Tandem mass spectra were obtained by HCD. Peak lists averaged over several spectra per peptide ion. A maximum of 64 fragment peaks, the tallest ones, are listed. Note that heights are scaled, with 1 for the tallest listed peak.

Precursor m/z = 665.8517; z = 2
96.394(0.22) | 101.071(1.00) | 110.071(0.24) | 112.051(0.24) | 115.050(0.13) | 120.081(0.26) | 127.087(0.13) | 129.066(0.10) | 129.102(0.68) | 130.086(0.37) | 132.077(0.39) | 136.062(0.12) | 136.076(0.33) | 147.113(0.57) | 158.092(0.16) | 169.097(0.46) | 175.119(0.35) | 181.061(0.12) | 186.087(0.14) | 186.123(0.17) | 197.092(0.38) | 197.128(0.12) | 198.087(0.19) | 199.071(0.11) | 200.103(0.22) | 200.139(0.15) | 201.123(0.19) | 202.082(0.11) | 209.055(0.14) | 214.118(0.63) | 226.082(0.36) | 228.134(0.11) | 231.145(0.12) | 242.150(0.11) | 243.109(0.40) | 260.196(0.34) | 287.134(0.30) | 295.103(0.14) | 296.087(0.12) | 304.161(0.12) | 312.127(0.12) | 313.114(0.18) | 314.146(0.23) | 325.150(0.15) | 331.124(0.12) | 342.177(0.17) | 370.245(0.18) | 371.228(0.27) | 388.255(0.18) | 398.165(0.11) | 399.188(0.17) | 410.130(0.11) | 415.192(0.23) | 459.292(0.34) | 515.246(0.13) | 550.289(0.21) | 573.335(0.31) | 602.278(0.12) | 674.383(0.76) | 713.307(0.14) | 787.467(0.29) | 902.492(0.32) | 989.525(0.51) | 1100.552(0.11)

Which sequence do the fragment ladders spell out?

Precursor m/z 665.8517, charge 2+, neutral mass 1329.689 Da.

Starting from water plus a proton (19.018), the y series reads from the C-terminus:
y1 147.113: +128.095 = K
y2 260.196: +113.083 = L/I
y3 388.255: +128.059 = Q
y4 459.292: +71.037 = A
y5 573.335: +114.043 = N
y6 674.383: +101.048 = T
y7 787.467: +113.084 = L/I
y8 902.492: +115.025 = D
y9 989.525: +87.033 = S
Last y ion to MH+: 341.17 = residues not identified by this step

b ladder, read from the N-terminal end, beginning with a proton (1.007):
b2 214.118: +213.111 = a gap consistent with G + R, or N + V
b3 342.177: +128.059 = Q

Putting the steps together: [213.111]QSDLTNAQLK. This is not a full sequence. Mass does not tell L from I, so L stands for either.

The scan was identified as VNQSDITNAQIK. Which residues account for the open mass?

VN weighs 213.111, for the gap of 213.111.
The whole peptide comes to 1329.689 Da, against 1329.689 measured.

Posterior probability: 0.99
Peaks accounted for: [(101.071, "imm. Q"), (129.102, "y1-H2O"), (130.086, "y1-NH3"), (147.113, "y1"), (186.123, "a2"), (197.092, "b2-NH3"), (214.118, "b2"), (260.196, "y2"), (287.134, "internal-TNA"), (313.114, "internal-QSD-H2O"), (314.146, "internal-NAQ"), (325.150, "b3-NH3"), (331.124, "internal-QSD"), (342.177, "b3"), (370.245, "y3-H2O"), (371.228, "y3-NH3"), (388.255, "y3"), (415.192, "internal-TNAQ"), (459.292, "y4"), (550.289, "y10-H2O++"), (573.335, "y5"), (674.383, "y6"), (787.467, "y7"), (902.492, "y8"), (989.525, "y9"), (1100.552, "y10-NH3")]